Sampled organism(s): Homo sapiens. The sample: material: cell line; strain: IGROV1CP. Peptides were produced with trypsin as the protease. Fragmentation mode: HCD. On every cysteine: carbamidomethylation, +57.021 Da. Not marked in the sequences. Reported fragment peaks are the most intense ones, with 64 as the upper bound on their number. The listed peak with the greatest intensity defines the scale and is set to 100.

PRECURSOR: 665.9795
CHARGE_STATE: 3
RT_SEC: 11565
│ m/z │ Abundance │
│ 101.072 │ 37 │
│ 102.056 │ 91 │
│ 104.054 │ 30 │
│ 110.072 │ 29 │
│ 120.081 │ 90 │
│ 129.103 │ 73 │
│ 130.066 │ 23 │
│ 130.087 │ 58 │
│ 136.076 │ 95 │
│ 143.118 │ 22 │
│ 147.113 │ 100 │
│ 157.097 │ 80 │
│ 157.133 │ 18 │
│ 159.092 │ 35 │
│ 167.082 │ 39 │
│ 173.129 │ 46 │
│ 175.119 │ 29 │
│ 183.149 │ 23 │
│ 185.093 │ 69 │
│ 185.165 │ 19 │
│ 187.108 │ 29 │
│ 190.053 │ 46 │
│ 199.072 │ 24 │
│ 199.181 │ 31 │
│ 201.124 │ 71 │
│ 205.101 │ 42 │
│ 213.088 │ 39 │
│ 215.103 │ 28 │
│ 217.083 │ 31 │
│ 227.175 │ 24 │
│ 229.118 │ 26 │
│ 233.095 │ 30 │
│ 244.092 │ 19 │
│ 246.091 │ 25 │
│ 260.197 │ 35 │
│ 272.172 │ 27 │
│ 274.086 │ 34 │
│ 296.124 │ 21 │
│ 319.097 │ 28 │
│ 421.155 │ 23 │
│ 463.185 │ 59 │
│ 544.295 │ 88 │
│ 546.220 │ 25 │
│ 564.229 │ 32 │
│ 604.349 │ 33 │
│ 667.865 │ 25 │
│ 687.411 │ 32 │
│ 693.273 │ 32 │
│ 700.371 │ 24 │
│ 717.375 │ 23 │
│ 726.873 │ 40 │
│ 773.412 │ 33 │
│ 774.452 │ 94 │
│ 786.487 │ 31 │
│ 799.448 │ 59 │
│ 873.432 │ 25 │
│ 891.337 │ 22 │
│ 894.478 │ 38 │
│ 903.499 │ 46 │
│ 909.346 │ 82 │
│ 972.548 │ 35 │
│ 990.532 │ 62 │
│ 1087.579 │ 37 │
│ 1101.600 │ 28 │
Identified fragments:
y1 147.113
y2 260.197
y5 604.349
y7 774.452
y8 903.499
y9 990.532
y10 1087.579
y10^2+ 544.295
b2 185.093
b4 463.185
b5 564.229
b6 693.273
b8 909.346
y1-H2O 129.103
y1-NH3 130.087
b2-H2O 167.082
b5-H2O 546.220
b8-H2O 891.337
a2 157.097
internal DT-H2O 199.072
internal DP 213.088
internal DT 217.083
internal MN 246.091
E immonium 102.056
M immonium 104.054
Y immonium 136.076
Best match: PSYDTETDPSEGLMNVLK
Assignment confidence: 99%
Elemental formula: C85H134N20O33S; Mass error: +1.2 ppm; Explained intensity: 53%; Protein match: Calcyclin-binding protein (CACYBP, Q9HB71); Residues: 179-196; Species: Homo sapiens; Precursor neutral mass: 1994.917 Da; Order taken from the database: P1-S2, Y3-D4, T7-D8, G12-L13, M14-V16